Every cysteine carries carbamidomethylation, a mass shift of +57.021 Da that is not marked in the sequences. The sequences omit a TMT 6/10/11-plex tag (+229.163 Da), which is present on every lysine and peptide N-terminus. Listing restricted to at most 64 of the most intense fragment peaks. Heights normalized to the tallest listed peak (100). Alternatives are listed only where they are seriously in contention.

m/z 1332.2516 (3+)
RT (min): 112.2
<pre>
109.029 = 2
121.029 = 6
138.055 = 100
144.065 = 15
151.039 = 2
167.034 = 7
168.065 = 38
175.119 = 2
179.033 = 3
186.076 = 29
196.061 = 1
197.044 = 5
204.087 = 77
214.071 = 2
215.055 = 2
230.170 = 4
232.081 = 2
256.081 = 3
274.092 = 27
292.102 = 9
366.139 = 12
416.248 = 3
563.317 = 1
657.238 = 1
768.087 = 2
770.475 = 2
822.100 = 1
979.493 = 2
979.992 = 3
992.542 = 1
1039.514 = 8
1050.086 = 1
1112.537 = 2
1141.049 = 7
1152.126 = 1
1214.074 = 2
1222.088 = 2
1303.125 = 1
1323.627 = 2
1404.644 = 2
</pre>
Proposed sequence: WFTSGLASNSSWFR plus an N-glycan near 2118 Da; its composition is open, taking the precursor as the M+2 isotope peak
Estimated confidence: 90%
Marked peaks: y1 at 175.12; b1 at 416.25; b2 at 563.32; b7 at 992.54; oxonium HexNAc fragment at 138.06; oxonium HexNAc fragment at 144.07; oxonium HexNAc-2H2O at 168.07; oxonium HexNAc-H2O at 186.08; oxonium HexNAc at 204.09; oxonium HexHexNAc at 366.14; Y1^2+ at 1039.51; Y1+Fuc^2+ at 1112.54; Y2^2+ at 1141.05; Y2+Fuc^2+ at 1214.07; Y3^2+ at 1222.09; Y4^2+ at 1303.13; whole tag at 230.17

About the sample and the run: The sample analysed here came from Canis lupus familiaris. Cerebrospinal fluid proteomes of healthy dogs, dogs with idiopathic epilepsy with or without antiepileptic medication, and dogs with seizures due to structural brain abnormalities were compared. Individual samples were TMT-labelled and multiplexed with a pooled internal standard. CSF proteins (35 µg) reduced, alkylated, acetone-precipitated, trypsin-digested, TMT sixplex labelled with pooled internal standard; nanoLC on 50 cm PepMap C18, 120 min gradient, Q Exactive Plus positive mode DDA Top8 with HCD. Recorded for this sample: material: cerebrospinal fluid. Protein digestion was performed with trypsin. Acquisition was done on Q Exactive Plus.